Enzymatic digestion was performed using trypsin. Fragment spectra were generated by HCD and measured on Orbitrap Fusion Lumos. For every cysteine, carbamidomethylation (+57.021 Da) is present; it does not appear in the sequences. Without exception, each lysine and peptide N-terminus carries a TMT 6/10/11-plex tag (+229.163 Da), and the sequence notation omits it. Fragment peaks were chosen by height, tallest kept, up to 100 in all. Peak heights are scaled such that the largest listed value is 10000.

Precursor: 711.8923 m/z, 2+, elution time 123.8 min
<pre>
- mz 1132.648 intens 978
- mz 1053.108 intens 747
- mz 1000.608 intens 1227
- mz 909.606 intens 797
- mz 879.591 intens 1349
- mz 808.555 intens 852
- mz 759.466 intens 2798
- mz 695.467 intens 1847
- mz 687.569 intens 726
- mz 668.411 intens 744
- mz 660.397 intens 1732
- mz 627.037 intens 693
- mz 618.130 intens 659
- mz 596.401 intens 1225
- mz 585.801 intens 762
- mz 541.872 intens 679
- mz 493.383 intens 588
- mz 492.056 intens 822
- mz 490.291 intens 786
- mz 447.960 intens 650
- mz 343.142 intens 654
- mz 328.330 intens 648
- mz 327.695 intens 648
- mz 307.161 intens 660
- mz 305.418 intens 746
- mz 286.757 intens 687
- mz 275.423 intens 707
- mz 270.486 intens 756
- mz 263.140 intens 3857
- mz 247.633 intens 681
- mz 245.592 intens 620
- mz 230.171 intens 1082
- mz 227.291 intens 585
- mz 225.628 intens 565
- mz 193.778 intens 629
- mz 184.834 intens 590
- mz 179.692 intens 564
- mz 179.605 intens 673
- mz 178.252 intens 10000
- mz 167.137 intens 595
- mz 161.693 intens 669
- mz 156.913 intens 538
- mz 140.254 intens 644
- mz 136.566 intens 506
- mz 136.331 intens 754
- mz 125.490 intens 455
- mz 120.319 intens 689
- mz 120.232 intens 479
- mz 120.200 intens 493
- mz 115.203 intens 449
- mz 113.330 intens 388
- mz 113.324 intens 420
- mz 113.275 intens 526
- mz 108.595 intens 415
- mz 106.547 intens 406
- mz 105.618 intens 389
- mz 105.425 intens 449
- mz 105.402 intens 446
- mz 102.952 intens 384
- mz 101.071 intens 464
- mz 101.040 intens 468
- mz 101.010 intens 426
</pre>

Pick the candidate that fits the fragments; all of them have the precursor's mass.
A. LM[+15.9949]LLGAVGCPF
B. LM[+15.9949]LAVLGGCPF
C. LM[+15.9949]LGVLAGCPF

C.

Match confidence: 0.99
Matched peaks: y2 263.14, b5 759.47, b5-CH4SO 695.47, b4 660.40, b7-CH4SO 879.59, b8 1000.61, b4-CH4SO 596.40, tag ion 230.17, b6-CH4SO 808.56, b2 490.29